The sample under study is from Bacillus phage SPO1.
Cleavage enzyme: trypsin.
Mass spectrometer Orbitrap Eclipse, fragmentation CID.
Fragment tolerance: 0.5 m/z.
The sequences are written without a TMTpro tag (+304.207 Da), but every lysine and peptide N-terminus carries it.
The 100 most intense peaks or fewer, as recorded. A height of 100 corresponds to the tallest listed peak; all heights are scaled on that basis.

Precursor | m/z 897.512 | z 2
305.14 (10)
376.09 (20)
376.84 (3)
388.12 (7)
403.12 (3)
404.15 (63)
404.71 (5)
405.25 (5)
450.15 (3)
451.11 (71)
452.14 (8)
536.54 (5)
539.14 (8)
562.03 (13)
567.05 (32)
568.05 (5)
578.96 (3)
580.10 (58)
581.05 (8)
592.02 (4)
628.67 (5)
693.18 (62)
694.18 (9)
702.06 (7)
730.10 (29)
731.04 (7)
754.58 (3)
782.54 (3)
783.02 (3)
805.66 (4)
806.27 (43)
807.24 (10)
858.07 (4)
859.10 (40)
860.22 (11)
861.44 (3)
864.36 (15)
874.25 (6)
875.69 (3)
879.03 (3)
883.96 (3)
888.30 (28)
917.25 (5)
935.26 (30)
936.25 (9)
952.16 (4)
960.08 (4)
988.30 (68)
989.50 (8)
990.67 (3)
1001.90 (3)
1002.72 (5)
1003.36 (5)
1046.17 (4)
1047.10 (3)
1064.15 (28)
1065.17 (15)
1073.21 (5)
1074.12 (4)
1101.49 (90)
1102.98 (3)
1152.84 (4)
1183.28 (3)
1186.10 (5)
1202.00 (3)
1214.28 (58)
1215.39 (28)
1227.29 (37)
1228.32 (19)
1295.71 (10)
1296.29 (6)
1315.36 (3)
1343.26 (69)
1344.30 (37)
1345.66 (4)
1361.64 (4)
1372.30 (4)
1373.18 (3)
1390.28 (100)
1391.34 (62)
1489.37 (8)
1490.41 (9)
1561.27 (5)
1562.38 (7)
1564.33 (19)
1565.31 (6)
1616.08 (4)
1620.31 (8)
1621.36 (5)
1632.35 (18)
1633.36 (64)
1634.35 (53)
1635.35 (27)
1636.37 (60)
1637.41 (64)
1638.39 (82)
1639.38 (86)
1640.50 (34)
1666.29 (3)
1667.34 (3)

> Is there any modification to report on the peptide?
Nope.

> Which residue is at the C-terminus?
Lysine (K).

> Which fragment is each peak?
y1 +K (451.11) | y2 +E (580.10) | y3 +L (693.18) | y4 +L (806.27) | y5 +E (935.26) | y6 +E (1064.15) | y7 +Y (1227.29) | y8 +Y (1390.28) | b1 +V (404.15) | b2 +Y (567.05) | b3 +Y (730.10) | b4 +E (859.10) | b5 +E (988.30) | b6 +L (1101.49) | b7 +L (1214.28) | b8 +E (1343.26) | y2-H2O (562.03) | y5-H2O (917.25) | a1 (376.09) | a2 (539.14) | a3 (702.06) | p-H2O++ (888.30) | y1 isotope (452.14) | b2 isotope (568.05) | y2 isotope (581.05) | y3 isotope (694.18) | b3 isotope (731.04) | y4 isotope (807.24) | b4 isotope (860.22) | y5 isotope (936.25) | y6 isotope (1065.17) | b7 isotope (1215.39) | y7 isotope (1228.32) | b8 isotope (1344.30) | y8 isotope (1391.34)

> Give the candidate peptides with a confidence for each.
1. VYYEELLEK, 0.99

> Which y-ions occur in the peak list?
y1, y2, y3, y4, y5, y6, y7 and y8.

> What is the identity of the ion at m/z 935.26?
The ion at m/z 935.26 is y5, corresponding to the last 5 residues (ELLEK), charge 1+.

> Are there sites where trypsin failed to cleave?
No missed sites.

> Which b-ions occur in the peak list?
b1, b2, b3, b4, b5, b6, b7 and b8.